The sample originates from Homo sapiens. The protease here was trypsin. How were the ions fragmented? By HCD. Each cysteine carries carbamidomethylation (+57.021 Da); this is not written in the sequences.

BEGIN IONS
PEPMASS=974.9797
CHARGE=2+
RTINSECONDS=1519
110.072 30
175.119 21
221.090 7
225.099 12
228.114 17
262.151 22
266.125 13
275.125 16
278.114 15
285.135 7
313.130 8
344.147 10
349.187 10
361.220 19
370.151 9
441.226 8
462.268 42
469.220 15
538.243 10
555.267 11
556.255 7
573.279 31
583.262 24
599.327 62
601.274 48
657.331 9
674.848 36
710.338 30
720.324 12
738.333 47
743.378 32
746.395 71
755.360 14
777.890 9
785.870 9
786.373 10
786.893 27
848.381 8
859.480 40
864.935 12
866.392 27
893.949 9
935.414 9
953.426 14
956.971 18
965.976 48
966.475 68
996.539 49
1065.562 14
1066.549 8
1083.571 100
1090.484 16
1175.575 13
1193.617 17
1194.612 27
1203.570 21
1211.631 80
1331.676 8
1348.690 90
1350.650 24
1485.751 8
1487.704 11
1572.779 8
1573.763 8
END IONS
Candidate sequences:
- YGGVSHHQSHLFHTVSR | 98%
Precursor error: -0.2 ppm
Matched intensity: 87%
Cleavages seen: 15 of 16
Protein match: Carbohydrate sulfotransferase 9 (CHST9, Q7L1S5)
Protein positions: 189-205
Neutral mass: 1947.945 Da
Interpreted peaks: 175.119 [y1+]; 262.151 [y2+]; 361.220 [y3+]; 462.268 [y4+]; 599.327 [y5+]; 746.395 [y6+]; 859.480 [y7+]; 996.539 [y8+]; 1083.571 [y9+]; 1211.631 [y10+]; 1348.690 [y11+]; 674.848 [y11++]; 1485.751 [y12+]; 743.378 [y12++]; 1572.779 [y13+]; 786.893 [y13++]; 864.935 [y15++]; 221.090 [b2+]; 278.114 [b3+]; 601.274 [b6+]; 738.333 [b7+]; 866.392 [b8+]; 953.426 [b9+]; 1090.484 [b10+]; 1203.570 [b11+]; 1487.704 [b13+]; 1065.562 [y9-H2O+]; 1066.549 [y9-NH3+]; 1193.617 [y10-H2O+]; 1194.612 [y10-NH3+]; 777.890 [y13-H2O++]; 583.262 [b6-H2O+]; 720.324 [b7-H2O+]; 848.381 [b8-H2O+]; 935.414 [b9-H2O+]; 785.870 [b14-H2O++]; 573.279 [a6+]; 710.338 [a7+]; 1175.575 [a11+]; 965.976 [p-H2O++]; 966.475 [p-NH3++]; 225.099 [int. SH]; 266.125 [int. HQ]; 275.125 [int. HH]; 285.135 [int. FH]; 110.072 [immonium H]; 786.373 [b14-H2O++ isotope]